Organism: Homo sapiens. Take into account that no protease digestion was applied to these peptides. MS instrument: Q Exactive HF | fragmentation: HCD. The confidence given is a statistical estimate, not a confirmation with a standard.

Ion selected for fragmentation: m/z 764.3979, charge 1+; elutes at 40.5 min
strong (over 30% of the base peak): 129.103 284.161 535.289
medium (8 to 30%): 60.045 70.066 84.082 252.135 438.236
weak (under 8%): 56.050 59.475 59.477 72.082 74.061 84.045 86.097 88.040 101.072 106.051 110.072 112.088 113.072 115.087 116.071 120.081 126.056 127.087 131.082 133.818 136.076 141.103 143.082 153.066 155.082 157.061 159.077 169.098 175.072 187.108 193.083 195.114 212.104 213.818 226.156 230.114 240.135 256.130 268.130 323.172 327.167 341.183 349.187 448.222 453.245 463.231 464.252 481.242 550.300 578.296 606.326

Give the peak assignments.
187.108 is y2, 284.161 is y3, 341.183 is y4, 438.236 is y5, 535.289 is y6, 606.326 is y7, 159.077 is b2, 230.114 is b3, 327.167 is b4, 481.242 is b6, 578.296 is b7, 169.098 is y2-H2O, 323.172 is y4-H2O, 463.231 is b6-H2O, 60.045 is a1, 131.082 is a2, 453.245 is a6, 550.300 is a7, 115.087 is internal AA-CO, 127.087 is internal PG-CO, 143.082 is internal AA, 155.082 is internal PG, 195.114 is internal PP, 240.135 is internal AAP, 252.135 is internal PPG, 349.187 is internal PPGP, 70.066 is immonium P

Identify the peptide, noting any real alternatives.
SAAPPGPPA [99%]

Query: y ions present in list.
y2, y3, y4, y5, y6 and y7.

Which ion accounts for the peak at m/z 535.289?
The signal at m/z 535.289 is annotated y6: the last 6 residues (PPGPPA), charge 1+.

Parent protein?
Ataxin-2-like protein (ATXN2L, Q8WWM7), residues 45 to 53.

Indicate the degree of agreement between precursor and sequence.
From the calculated m/z, 764.3937, an error of +5.5 ppm follows.